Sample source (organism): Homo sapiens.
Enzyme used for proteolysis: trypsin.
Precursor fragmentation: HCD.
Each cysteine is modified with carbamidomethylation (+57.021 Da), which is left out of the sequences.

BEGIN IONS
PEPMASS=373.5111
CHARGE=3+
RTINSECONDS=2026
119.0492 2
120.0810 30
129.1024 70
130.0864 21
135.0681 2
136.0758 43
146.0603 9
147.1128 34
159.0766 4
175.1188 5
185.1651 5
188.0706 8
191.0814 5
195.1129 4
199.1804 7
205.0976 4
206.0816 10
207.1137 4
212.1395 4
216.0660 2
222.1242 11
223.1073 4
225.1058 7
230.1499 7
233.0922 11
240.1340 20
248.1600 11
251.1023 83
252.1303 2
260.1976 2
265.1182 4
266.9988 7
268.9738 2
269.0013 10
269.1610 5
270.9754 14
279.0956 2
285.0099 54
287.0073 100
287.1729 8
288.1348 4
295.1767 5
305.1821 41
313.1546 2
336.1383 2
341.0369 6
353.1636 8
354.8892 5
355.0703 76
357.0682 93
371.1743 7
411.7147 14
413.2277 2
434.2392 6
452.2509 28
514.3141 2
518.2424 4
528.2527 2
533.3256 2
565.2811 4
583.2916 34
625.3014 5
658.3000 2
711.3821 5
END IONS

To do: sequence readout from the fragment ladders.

Neutral precursor mass: 1117.511 Da, from m/z 373.5111 at charge 3+.

y ladder, starting at 19.018 for water plus a proton, read from the C-terminus:
y1 147.1128: +128.0950 = K
y2 248.1600: +101.0472 = T
y3 305.1821: +57.0221 = G
y4 452.2509: +147.0688 = F
y5 583.2916: +131.0407 = M
y6 711.3821: +128.0905 = K
Interval from the last y ion to the full peptide (MH+): 407.14 = a gap (residues unknown)

Result: {407.14}KMFGTK, incomplete where a mass is shown.

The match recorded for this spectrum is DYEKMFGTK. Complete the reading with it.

407.14: DYE, 407.133 by calculation
The whole peptide comes to 1117.511 Da, against 1117.511 measured.

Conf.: 99%
Peak assignments: [(120.0810, "immonium F"), (129.1024, "y1-H2O+"), (130.0864, "y1-NH3+"), (136.0758, "immonium Y"), (147.1128, "y1+"), (230.1499, "y2-H2O+"), (248.1600, "y2+"), (251.1023, "a2+"), (279.0956, "b2+"), (287.1729, "y3-H2O+"), (305.1821, "y3+"), (336.1383, "internal MFG"), (411.7147, "y7-H2O++"), (434.2392, "y4-H2O+"), (452.2509, "y4+"), (565.2811, "y5-H2O+"), (583.2916, "y5+"), (711.3821, "y6+")]